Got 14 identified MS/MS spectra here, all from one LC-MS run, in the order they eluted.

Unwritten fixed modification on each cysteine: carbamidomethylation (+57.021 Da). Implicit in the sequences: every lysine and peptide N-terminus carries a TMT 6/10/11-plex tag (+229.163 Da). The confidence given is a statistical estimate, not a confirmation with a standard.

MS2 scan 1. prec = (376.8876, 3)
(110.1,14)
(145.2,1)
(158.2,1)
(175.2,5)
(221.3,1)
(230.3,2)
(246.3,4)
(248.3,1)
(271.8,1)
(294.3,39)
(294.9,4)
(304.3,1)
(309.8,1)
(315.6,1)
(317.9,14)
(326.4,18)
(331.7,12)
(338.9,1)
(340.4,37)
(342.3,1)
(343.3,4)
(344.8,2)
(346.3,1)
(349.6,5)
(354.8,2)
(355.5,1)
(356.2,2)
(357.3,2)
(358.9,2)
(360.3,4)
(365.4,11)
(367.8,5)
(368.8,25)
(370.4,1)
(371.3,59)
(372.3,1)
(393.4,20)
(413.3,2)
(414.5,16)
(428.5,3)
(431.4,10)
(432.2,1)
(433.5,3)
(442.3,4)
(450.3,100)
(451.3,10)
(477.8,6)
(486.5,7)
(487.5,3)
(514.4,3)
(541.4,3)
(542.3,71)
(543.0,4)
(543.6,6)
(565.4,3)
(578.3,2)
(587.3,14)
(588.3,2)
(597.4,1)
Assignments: 110.1 (Imm-H), 175.2 (y1), 246.3 (y2), 294.3 (y5++), 331.7 (b4-H2O++ or b4-NH3++), 340.4 (b4++), 343.3 (b1), 368.8 (b5++), 371.3 (p-H2O+++), 393.4 (y3), 414.5 (b2), 442.3 (b6++), 450.3 (y4), 451.3 (y4 M+1), 477.8 (b7++), 514.4 (a3), 542.3 (b3), 587.3 (y5), 588.3 (y5 M+1)
Best match: LAQHGFAR [99%]
Modifications: only the fixed ones | Monoisotopic mass: 1127.6403 Da | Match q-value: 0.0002 | Precursor neutral mass: 1127.641 Da | Order taken from the database: none

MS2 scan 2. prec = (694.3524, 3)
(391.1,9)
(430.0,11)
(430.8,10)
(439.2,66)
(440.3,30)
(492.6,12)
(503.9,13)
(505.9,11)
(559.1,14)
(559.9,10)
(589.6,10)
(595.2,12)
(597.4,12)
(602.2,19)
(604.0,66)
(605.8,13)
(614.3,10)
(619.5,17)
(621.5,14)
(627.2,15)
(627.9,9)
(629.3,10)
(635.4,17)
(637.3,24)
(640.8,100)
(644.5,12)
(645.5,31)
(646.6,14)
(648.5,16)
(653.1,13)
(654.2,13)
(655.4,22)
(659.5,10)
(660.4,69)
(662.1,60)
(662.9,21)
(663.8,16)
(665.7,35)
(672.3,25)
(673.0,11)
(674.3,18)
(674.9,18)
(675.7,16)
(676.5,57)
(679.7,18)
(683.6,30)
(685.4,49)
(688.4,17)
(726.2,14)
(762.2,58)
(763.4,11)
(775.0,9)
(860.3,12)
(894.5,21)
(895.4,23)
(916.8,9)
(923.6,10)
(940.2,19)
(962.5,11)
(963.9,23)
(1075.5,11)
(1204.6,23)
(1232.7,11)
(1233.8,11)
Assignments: 439.2 (b6++), 503.9 (b7++), 604.0 (b9++), 660.4 (y12++ or b10++), 762.2 (y7), 763.4 (y7 M+1), 1075.5 (y10), 1204.6 (y11)
Best match: HARPADEAELPCAATSR [90%]
Modifications: only the fixed ones | Monoisotopic mass: 2080.0323 Da | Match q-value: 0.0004 | Source protein: polynucleotide adenylyltransferase (PAPYR_7757, A0ABQ8UFN2) | Precursor neutral mass: 2080.035 Da | Order taken from the database: H1-D6, A8-E9, P11-R17

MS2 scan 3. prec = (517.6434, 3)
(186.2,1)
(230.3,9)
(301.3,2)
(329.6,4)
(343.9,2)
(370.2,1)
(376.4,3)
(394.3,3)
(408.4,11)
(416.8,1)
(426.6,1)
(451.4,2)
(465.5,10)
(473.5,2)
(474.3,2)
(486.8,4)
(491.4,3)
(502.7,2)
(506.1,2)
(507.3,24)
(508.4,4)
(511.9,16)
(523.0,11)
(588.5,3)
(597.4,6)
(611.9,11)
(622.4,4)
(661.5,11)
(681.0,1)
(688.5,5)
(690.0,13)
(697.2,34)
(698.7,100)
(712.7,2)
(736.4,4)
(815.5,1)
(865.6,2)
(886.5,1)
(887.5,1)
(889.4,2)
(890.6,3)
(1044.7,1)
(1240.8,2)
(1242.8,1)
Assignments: 343.9 (b2++), 376.4 (y1), 408.4 (b3++ or y6+++), 465.5 (b4++), 507.3 (y2), 508.4 (y2 M+1), 511.9 (p-H2O+++), 523.0 (b5++), 588.5 (b6++), 611.9 (y6++), 622.4 (y3), 736.4 (y4), 1044.7 (b5)
Best match: VKENDMK [99%]
Modifications: only the fixed ones | Monoisotopic mass: 1549.9106 Da | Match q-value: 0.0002 | Source protein: Large subunit ribosomal protein L21e (PAPYR_6954, A0ABQ8ULE5) | Precursor neutral mass: 1549.908 Da | Order taken from the database: none

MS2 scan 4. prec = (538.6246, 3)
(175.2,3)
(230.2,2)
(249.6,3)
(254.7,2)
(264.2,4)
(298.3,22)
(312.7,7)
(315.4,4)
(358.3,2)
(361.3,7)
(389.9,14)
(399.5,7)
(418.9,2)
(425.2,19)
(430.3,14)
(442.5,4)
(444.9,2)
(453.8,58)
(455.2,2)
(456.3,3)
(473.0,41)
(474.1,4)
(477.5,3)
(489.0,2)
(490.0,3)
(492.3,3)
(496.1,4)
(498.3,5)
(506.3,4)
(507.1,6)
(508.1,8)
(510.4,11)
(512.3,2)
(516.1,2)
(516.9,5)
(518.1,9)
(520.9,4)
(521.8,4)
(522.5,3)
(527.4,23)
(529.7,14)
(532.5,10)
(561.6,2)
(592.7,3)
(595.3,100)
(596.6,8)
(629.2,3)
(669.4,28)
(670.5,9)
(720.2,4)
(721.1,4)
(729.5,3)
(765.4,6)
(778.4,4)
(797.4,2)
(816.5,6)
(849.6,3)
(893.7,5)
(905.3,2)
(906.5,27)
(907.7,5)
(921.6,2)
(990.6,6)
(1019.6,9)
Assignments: 175.2 (y1), 298.3 (y5++), 389.9 (b6++ or y12-H2O+++), 425.2 (b7++), 430.3 (b2), 453.8 (b8++), 498.3 (y4), 510.4 (b9++), 527.4 (b3), 595.3 (y5), 765.4 (y7), 778.4 (b6), 849.6 (b7), 906.5 (b8), 990.6 (y10), 1019.6 (b9)
Best match: EAPPPGAGIPHADR [99%]
Modifications: only the fixed ones | Monoisotopic mass: 1612.8524 Da | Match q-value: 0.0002 | Source protein: Uncharacterized protein (PAPYR_871, A0ABQ8UUQ2) | Precursor neutral mass: 1612.852 Da | Order taken from the database: E1-A2, P5-G6, H11-D13

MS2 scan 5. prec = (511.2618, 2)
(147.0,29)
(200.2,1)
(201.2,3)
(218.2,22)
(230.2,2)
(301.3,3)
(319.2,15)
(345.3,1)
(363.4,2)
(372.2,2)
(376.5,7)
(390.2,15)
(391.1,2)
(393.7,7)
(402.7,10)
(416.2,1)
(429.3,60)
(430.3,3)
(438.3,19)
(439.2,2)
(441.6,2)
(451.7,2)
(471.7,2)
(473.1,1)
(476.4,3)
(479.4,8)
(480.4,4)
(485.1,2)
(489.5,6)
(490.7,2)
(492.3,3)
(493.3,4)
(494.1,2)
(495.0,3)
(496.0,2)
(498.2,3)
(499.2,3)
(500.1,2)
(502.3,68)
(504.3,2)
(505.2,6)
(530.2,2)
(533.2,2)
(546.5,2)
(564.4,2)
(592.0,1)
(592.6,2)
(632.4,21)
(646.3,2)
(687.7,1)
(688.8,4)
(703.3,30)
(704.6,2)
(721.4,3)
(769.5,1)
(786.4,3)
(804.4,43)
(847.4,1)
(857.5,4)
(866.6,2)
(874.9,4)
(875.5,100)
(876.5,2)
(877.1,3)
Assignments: 147.0 (y1), 201.2 (y2-NH3), 218.2 (y2), 301.3 (y3-H2O), 319.2 (y3), 390.2 (y4), 391.1 (y4 M+1), 476.4 (b2), 502.3 (p-H2O++), 505.2 (a3), 533.2 (b3), 632.4 (b4), 703.3 (b5), 786.4 (b6-H2O), 804.4 (b6), 857.5 (b7-H2O), 875.5 (b7), 876.5 (b7 M+1)
Best match: DMGVATAQ [99%]
Modifications: only the fixed ones | Monoisotopic mass: 1020.5113 Da | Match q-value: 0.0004 | Source protein: Ribosome biogenesis protein NOP53 (PAPYR_3600, A0ABQ8UM05) | Precursor neutral mass: 1020.509 Da | Order taken from the database: D1-M2

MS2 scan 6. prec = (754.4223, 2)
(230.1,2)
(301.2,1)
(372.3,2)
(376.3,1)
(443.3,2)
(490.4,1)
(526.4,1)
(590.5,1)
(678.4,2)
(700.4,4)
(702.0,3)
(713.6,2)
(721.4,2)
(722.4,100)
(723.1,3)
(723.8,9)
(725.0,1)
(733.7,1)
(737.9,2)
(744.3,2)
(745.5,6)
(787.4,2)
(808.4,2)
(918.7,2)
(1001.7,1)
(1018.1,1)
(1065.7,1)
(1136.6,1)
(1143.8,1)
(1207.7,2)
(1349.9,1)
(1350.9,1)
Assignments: 301.2 (b1), 372.3 (b2), 376.3 (y1), 443.3 (b3), 490.4 (y2), 700.4 (y4), 721.4 (b5), 745.5 (p-H2O++), 787.4 (y5), 808.4 (b6)
Best match: AAAM(+15.99)MSPLNK [85%]
Modifications: oxidation on M4 | Monoisotopic mass: 1506.8304 Da | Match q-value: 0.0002 | Source protein: V-type proton ATPase subunit H (PAPYR_4911, A0ABQ8UIR4) | Precursor neutral mass: 1506.830 Da | Order taken from the database: M4-M5, P7-L8

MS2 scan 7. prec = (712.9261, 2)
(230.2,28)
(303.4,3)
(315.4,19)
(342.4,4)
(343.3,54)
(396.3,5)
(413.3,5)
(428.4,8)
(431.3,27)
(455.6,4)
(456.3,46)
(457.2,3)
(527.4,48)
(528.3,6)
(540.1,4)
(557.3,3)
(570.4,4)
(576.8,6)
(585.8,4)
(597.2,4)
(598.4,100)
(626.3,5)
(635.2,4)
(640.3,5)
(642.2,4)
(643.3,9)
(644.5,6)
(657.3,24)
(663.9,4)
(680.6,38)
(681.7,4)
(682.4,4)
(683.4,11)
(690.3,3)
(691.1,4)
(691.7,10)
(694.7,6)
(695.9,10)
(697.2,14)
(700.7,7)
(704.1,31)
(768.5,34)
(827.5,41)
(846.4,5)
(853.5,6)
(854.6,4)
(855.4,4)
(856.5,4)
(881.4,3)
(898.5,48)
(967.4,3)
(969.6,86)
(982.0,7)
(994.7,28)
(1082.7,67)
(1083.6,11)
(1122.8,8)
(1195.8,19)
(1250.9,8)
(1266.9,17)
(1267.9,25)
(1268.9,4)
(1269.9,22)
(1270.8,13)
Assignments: 315.4 (a1), 343.3 (b1), 413.3 (y3-H2O), 428.4 (a2), 431.3 (y3), 456.3 (b2), 457.2 (b2 M+1), 527.4 (b3), 528.3 (b3 M+1), 570.4 (a4), 598.4 (b4), 640.3 (y5-NH3), 657.3 (y5), 704.1 (p-H2O++), 768.5 (b6), 827.5 (y7), 881.4 (y8-NH3), 898.5 (y8), 969.6 (y9), 994.7 (b8), 1082.7 (y10), 1083.6 (y10 M+1), 1122.8 (b9), 1250.9 (b10)
Best match: LIAALGPEQQR [99%]
Modifications: only the fixed ones | Monoisotopic mass: 1423.8350 Da | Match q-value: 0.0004 | Source protein: Dynein-1-alpha heavy chain (PAPYR_6141, A0ABQ8UIC2) | Precursor neutral mass: 1423.838 Da | Order taken from the database: L5-G6, P7-E8

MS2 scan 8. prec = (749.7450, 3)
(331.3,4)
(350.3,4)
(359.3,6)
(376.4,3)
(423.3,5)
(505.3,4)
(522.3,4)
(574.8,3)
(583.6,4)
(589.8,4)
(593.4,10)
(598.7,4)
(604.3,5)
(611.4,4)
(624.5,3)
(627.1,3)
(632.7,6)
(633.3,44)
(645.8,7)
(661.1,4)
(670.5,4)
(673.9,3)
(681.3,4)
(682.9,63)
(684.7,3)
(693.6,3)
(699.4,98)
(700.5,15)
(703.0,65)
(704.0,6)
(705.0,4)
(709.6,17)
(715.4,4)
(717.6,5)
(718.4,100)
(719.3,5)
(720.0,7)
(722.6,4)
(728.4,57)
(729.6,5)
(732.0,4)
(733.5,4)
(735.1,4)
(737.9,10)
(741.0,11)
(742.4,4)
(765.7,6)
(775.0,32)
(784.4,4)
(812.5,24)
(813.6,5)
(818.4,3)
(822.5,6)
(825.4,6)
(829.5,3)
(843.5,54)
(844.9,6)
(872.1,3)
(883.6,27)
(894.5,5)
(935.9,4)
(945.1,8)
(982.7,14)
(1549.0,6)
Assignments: 331.3 (b1), 350.3 (y7++), 359.3 (y3), 624.5 (b10-H2O++), 633.3 (b10++), 682.9 (b11++), 699.4 (y7), 700.5 (y7 M+1), 703.0 (y14++), 709.6 (b12-H2O++), 718.4 (b12++), 742.4 (b5), 775.0 (b13++), 812.5 (y8), 813.6 (y8 M+1), 825.4 (b6-H2O), 843.5 (b6), 883.6 (y9), 894.5 (b16++), 945.1 (b17++), 982.7 (y10), 1549.0 (b13)
Best match: TPADQTPPEVVALPAATSPR [90%]
Modifications: only the fixed ones | Monoisotopic mass: 2246.2110 Da | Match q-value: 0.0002 | Precursor neutral mass: 2246.213 Da | Order taken from the database: P2-Q5, P7-V10, P14-A16, S18-R20

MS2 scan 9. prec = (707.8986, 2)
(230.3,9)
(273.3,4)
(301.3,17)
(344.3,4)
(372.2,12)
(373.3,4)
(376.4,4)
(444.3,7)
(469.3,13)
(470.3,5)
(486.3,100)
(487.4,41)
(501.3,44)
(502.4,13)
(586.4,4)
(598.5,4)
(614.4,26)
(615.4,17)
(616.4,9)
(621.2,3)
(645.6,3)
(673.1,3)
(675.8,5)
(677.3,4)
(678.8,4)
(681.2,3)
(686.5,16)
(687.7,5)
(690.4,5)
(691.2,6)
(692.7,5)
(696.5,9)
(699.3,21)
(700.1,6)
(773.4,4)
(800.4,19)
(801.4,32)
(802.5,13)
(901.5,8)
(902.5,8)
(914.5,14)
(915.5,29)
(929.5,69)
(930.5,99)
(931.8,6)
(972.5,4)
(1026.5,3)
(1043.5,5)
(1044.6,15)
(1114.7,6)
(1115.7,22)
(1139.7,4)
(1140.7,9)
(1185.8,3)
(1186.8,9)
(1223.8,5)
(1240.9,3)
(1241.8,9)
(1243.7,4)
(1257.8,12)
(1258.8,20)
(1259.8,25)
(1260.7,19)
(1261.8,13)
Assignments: 273.3 (a1), 301.3 (b1), 344.3 (a2), 372.2 (b2), 373.3 (b2 M+1), 469.3 (y4-NH3), 470.3 (y4-NH3 M+1), 486.3 (y4), 487.4 (y4 M+1), 501.3 (b3), 502.4 (b3 M+1), 586.4 (a4), 614.4 (b4), 615.4 (y5), 616.4 (y5 M+1), 800.4 (b5), 801.4 (y6), 802.5 (y6 M+1), 901.5 (a6), 914.5 (y7), 929.5 (b6), 1043.5 (y8), 1114.7 (y9), 1139.7 (b8)
Best match: AAELWEPLTR [99%]
Modifications: only the fixed ones | Monoisotopic mass: 1413.7819 Da | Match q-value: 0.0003 | Source protein: Sel1 repeat family protein (PAPYR_2191, A0ABQ8UR09) | Precursor neutral mass: 1413.783 Da | Order taken from the database: P7-L8, T9-R10

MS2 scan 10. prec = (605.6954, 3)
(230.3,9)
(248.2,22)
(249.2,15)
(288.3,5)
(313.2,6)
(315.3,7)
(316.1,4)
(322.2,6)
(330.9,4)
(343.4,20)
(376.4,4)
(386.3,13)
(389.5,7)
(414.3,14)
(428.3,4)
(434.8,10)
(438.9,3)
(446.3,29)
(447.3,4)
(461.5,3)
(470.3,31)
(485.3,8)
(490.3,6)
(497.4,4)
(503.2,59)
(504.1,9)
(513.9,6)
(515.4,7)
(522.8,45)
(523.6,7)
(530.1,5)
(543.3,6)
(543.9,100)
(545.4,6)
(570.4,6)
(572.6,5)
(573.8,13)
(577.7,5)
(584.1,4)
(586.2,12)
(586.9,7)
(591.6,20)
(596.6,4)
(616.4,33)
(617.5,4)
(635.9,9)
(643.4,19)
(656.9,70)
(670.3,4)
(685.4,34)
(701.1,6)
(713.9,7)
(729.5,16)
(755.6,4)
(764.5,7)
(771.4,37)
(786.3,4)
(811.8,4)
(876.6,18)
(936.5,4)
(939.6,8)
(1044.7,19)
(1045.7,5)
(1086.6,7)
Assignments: 288.3 (y2), 386.3 (a2), 414.3 (b2), 428.3 (y4-H2O), 434.8 (b6++), 438.9 (y8++), 446.3 (y4), 447.3 (y4 M+1), 470.3 (b7++), 485.3 (y5-H2O), 497.4 (b3-H2O), 503.2 (y5), 504.1 (y5 M+1), 515.4 (b3), 522.8 (y10++), 543.9 (b8++), 591.6 (b9-H2O++), 616.4 (y6), 617.5 (y6 M+1), 643.4 (b4), 656.9 (b10++), 685.4 (b11++), 713.9 (b12++), 729.5 (y7), 764.5 (b13++), 771.4 (b5), 876.6 (y8), 939.6 (b7), 1044.7 (y10), 1045.7 (y10 M+1), 1086.6 (b8)
Best match: AITQQPAFLIGGTLR [99%]
Modifications: only the fixed ones | Monoisotopic mass: 1814.0617 Da | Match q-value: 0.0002 | Source protein: SWI/SNF chromatin-remodeling complex subunit snf22 (PAPYR_3958, A0ABQ8UT29) | Precursor neutral mass: 1814.064 Da | Order taken from the database: A1-I2, L14-R15

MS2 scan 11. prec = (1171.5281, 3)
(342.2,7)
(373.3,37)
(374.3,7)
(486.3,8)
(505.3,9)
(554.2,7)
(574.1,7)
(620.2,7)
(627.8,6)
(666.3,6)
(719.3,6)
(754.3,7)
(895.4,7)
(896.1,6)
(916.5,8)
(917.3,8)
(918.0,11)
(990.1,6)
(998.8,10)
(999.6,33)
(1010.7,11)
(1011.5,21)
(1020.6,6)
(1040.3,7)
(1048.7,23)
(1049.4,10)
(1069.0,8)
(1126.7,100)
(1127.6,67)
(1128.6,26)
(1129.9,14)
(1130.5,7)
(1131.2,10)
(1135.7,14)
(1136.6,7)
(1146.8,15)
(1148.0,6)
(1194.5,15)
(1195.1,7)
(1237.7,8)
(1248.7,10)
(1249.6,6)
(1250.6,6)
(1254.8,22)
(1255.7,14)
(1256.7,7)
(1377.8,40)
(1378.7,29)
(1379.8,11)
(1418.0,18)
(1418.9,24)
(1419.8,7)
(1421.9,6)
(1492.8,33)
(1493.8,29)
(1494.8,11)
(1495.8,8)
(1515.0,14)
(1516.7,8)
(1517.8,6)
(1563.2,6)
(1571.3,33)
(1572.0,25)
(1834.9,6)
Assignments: 373.3 (y3), 374.3 (y3 M+1), 896.1 (y15-H2O++), 916.5 (y8), 990.1 (b15-H2O++), 998.8 (b15++), 1011.5 (y17++), 1020.6 (b7), 1048.7 (b16++), 1126.7 (y10), 1127.6 (y10 M+1), 1129.9 (b17++), 1135.7 (b8), 1136.6 (b8 M+1), 1194.5 (b18++), 1237.7 (y11-NH3), 1248.7 (b9), 1249.6 (b9 M+1), 1254.8 (y11), 1255.7 (y11 M+1), 1377.8 (b10), 1378.7 (b10 M+1), 1418.0 (y12), 1492.8 (b11), 1493.8 (b11 M+1)
Best match: CTCGPNTDLEDPDEYVYQPIEDDALPTR [90%]
Modifications: only the fixed ones | Monoisotopic mass: 3511.5598 Da | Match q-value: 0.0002 | Source protein: Niemann-Pick type protein 1B (PAPYR_1949, A0ABQ8UVJ2) | Precursor neutral mass: 3511.562 Da | Order taken from the database: C1-T7, P12-Y15, P19-I20, E21-L25, P26-R28

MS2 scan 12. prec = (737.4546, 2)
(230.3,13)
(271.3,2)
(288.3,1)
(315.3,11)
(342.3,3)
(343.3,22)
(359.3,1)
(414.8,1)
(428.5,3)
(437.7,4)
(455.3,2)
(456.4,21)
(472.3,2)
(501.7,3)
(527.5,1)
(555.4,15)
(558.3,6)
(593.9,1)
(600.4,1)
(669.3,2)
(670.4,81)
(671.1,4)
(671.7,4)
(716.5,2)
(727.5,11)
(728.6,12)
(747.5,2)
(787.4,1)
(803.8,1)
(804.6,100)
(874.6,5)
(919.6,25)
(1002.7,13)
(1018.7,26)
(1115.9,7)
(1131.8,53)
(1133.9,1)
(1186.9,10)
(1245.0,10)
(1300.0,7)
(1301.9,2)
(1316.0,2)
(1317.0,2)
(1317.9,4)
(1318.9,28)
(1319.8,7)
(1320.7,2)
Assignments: 288.3 (y2), 315.3 (a1), 342.3 (y3-NH3), 343.3 (b1), 359.3 (y3), 428.5 (a2), 456.4 (b2), 472.3 (y4), 527.5 (a3), 555.4 (b3), 670.4 (b4), 727.5 (b5), 728.6 (p-H2O++), 747.5 (y6), 804.6 (y7), 874.6 (b6), 919.6 (y8), 1002.7 (b7), 1018.7 (y9), 1115.9 (b8), 1131.8 (y10), 1186.9 (b9), 1300.0 (b10)
Best match: ILVDGFQLALR [99%]
Modifications: only the fixed ones | Monoisotopic mass: 1472.8918 Da | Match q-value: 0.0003 | Source protein: T-complex protein 1 subunit zeta 2 (PAPYR_10494, A0ABQ8U8P9) | Precursor neutral mass: 1472.895 Da | Order taken from the database: none

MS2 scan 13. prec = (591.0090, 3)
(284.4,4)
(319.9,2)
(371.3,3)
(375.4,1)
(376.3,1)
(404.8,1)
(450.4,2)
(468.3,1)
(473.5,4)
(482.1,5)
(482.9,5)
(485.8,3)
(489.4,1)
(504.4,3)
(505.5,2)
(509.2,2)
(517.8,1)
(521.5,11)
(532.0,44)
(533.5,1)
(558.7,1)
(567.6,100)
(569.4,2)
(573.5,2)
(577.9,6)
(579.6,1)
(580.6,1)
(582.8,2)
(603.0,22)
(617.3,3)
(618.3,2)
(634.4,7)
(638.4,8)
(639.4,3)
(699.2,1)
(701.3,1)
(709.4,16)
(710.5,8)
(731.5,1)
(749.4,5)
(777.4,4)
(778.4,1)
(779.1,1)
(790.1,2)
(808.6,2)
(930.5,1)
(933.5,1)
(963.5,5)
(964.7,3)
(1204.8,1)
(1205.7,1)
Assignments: 284.4 (y5++), 371.3 (y3), 532.0 (b7++), 567.6 (b8++), 603.0 (b9++), 634.4 (a4), 638.4 (y6), 639.4 (y6 M+1), 709.4 (y7), 710.5 (y7 M+1), 777.4 (b5), 778.4 (b5 M+1), 963.5 (b6), 964.7 (b6 M+1)
Best match: LAFTDWVAAPVPVR [90%]
Modifications: only the fixed ones | Monoisotopic mass: 1770.0031 Da | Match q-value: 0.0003 | Source protein: Translation elongation factor 1-alpha (PAPYR_2091, A0ABQ8UT54) | Precursor neutral mass: 1770.005 Da | Order taken from the database: L1-D5, P10-V11, P12-R14

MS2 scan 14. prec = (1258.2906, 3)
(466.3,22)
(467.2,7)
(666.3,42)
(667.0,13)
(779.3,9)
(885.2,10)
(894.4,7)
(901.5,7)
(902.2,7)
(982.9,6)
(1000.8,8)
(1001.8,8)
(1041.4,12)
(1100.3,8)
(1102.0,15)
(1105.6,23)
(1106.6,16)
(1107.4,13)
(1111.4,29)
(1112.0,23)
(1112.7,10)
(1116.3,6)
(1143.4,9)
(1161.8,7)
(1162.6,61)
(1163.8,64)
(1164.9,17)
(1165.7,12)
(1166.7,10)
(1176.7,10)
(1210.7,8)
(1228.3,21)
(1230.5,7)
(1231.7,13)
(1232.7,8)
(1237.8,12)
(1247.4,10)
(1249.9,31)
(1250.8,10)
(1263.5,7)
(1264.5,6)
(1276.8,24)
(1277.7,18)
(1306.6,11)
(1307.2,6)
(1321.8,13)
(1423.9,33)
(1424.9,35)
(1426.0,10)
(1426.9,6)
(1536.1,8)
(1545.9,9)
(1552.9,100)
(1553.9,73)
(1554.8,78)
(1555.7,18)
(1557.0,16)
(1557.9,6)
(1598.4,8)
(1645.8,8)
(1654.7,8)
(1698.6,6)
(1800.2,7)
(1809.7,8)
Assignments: 466.3 (y4), 467.2 (y4 M+1), 666.3 (y6), 894.4 (y8), 1000.8 (b7), 1105.6 (y10), 1106.6 (y10 M+1), 1111.4 (y21++), 1162.6 (y11 or b18++), 1163.8 (b8), 1164.9 (b8 M+1), 1231.7 (y12-H2O), 1232.7 (y12-H2O M+1), 1276.8 (b9), 1277.7 (b9 M+1), 1306.6 (b21++), 1423.9 (b10), 1424.9 (b10 M+1), 1552.9 (b11), 1553.9 (b11 M+1), 1654.7 (b28++), 1800.2 (b31++)
Best match: VEQVSLDYLFEPGEELVM(+15.99)EASGPNDISISGFR [90%]
Modifications: oxidation on M18 | Monoisotopic mass: 3771.8392 Da | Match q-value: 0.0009 | Source protein: C2H2-type domain-containing protein (PAPYR_4384, A0ABQ8UMF1) | Precursor neutral mass: 3771.850 Da | Order taken from the database: V1-D7, P12-S21, P23-N24, D25-I26, S27-I28, S29-F31

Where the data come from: Species of origin: Paratrimastix pyriformis. Sample conditions: material: cells; tmt channels: differential centrifugation subcellular fractions (LOPIT). The enzyme used for digestion was trypsin. Data were collected with CID fragmentation on Orbitrap Fusion. Fragment masses are of low resolution, good to about 0.5 m/z.